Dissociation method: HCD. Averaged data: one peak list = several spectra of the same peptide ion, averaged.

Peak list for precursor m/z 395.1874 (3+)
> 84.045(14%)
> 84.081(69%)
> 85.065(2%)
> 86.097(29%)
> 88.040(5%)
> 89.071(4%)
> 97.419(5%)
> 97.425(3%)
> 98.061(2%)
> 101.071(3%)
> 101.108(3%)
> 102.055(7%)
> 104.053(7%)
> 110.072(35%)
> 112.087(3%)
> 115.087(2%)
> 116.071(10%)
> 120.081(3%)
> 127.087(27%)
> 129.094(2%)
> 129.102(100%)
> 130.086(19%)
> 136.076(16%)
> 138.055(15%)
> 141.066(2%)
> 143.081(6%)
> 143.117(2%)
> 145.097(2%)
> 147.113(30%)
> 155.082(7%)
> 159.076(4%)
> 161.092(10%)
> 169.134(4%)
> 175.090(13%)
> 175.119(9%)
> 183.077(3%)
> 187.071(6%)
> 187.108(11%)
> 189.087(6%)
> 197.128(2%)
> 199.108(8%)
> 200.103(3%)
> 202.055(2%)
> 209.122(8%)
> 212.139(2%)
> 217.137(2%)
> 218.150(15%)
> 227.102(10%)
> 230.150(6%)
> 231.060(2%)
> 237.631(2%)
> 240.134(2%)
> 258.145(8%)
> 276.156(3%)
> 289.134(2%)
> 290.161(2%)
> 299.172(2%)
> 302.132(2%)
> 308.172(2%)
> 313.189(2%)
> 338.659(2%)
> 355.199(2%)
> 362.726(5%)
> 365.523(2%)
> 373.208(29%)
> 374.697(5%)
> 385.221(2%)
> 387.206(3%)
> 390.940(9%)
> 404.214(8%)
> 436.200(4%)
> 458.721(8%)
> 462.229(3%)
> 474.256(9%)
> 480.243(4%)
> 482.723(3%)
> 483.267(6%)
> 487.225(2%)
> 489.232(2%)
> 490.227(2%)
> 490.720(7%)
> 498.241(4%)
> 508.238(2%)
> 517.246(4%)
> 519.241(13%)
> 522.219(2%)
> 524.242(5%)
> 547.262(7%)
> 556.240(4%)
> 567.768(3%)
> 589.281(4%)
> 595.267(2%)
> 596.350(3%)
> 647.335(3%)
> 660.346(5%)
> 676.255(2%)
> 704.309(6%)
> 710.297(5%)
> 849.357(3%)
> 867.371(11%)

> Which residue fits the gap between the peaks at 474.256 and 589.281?
The separation is 115.025, consistent with aspartate (D) at residue mass 115.027.

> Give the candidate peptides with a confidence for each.
STKYN[Deamidated]DTPEK
Posterior probability: 0.99

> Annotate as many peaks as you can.
imm(E-H2O) 84.045 | imm(K-NH3) 84.081 | imm(D) 88.040 | imm(K) 101.108 | imm(E) 102.055 | y1-H2O 129.102 | y1-NH3 130.086 | imm(Y) 136.076 | y1 147.113 | a2 161.092 | y3(2+) 187.108 | b2 189.087 | y4(2+) 237.631 | y2-H2O 258.145 | y2 276.156 | b5-H2O(2+) 289.134 | b3-H2O 299.172 | y3-H2O 355.199 | y3 373.208 | y4 474.256 | b4 480.243 | y8-H2O(2+) 489.232 | y8(2+) 498.241 | internal TKYN[Deamidated] 508.238 | internal KYN[Deamidated]D 522.219 | y5 589.281 | b5 595.267 | y6 704.309 | b6 710.297 | y7-H2O 849.357 | y7 867.371

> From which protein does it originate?
3-oxoacyl-[acyl-carrier-protein] synthase 1 (fabB, P0A953), residues 208 to 217.

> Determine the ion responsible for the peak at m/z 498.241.
That's y8(2+) at m/z 498.241, in other words the last 8 residues (KYNDTPEK), charge 2+.

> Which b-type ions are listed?
b2, b4, b5 and b6.